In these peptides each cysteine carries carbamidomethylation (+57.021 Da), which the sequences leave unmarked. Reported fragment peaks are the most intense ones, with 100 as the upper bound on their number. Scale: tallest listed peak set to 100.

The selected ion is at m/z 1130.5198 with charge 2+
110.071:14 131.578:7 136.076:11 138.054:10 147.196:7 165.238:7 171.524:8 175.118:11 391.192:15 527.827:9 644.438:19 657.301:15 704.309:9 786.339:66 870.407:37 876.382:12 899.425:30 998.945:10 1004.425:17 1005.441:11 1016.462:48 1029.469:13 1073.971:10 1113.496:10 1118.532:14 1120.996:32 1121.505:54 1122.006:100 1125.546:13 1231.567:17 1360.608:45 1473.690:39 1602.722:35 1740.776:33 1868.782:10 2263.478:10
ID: LDYQHEIENLQNQQDSER picked at isotope +1
Certainty: 90%
PTMs: none
Chemical formula: C93H143N29O37
Calculated monoisotopic mass: 2258.0200 Da
Share of listed intensity explained: 68%
Bond coverage: 9 of 17
Source protein: CAP-Gly domain-containing linker protein 1 (CLIP1, P30622)
Assignments:
- 1122.006: precursor-NH3++ isotope
- 786.339: b6+
- 1121.505: precursor-NH3++
- 1360.608: y11+
- 1473.690: y12+
- 870.407: y14++
- 1602.722: y13+
- 1120.996: precursor-H2O++
- 899.425: b7+
- 1004.425: y8+
- 1231.567: y10+
- 657.301: b5+
- 391.192: y3+
- 110.071: immonium H
- 876.382: y7+
- 175.118: y1+
- 136.076: immonium Y

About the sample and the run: The origin of the sample is Homo sapiens. Digested with trypsin. MS/MS fragmentation: HCD.